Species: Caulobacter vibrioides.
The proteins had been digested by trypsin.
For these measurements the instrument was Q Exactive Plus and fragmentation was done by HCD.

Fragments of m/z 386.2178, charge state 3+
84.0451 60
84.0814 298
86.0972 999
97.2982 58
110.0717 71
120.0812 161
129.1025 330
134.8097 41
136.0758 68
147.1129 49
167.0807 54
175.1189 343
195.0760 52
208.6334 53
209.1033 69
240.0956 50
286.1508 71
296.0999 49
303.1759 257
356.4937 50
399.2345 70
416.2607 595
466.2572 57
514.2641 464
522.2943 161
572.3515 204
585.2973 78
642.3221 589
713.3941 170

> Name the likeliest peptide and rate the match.
RLEDAGVIQR
Posterior probability: 99%

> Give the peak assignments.
84.0451 (imm(E-H2O)) | 86.0972 (imm(L/I)) | 175.1189 (y1) | 208.6334 (y3^2) | 286.1508 (y2-NH3) | 303.1759 (y2) | 399.2345 (b3) | 416.2607 (y3) | 514.2641 (b4) | 572.3515 (y5) | 585.2973 (b5) | 642.3221 (b6)

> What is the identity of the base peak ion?
Assignment for m/z 86.0972: imm(L/I), i.e. the immonium ion of leucine or isoleucine.